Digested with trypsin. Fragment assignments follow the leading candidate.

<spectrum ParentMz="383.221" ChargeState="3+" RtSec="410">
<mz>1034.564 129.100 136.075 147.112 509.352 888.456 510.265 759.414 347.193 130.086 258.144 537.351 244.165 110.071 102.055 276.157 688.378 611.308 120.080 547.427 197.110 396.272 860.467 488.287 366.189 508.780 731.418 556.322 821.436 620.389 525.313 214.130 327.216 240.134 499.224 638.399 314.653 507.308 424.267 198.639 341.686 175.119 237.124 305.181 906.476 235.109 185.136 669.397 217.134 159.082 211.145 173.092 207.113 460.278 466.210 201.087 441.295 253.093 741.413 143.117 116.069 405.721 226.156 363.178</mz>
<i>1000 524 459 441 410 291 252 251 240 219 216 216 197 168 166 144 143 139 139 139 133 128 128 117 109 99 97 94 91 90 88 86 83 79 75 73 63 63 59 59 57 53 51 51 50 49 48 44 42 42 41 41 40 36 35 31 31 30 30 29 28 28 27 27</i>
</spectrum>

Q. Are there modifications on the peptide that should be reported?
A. Nope.

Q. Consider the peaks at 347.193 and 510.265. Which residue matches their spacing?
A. Measured gap 163.072 versus residue mass 163.063: a match to tyrosine (Y).

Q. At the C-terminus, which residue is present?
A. It is lysine (K).

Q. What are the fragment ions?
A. 147.112 (y1), 276.157 (y2), 347.193 (y3), 510.265 (y4), 611.308 (y5), 821.436 (y7), 1034.564 (y9), 327.216 (b3), 424.267 (b4), 537.351 (b5), 638.399 (b6), 130.086 (y1-NH3), 258.144 (y2-H2O), 508.780 (y9-H2O^2), 620.389 (b6-H2O), 143.117 (a2), 396.272 (a4), 173.092 (internal AE-CO), 201.087 (internal AE), 207.113 (internal YA-CO), 211.145 (internal PL), 214.130 (internal GR), 235.109 (internal YA), 102.055 (imm. E), 136.075 (imm. Y)

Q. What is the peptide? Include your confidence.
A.
1) LGRPLTYAEK: 99%

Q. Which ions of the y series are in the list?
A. y1, y2, y3, y4, y5, y7 and y9.

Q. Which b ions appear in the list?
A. b3, b4, b5 and b6.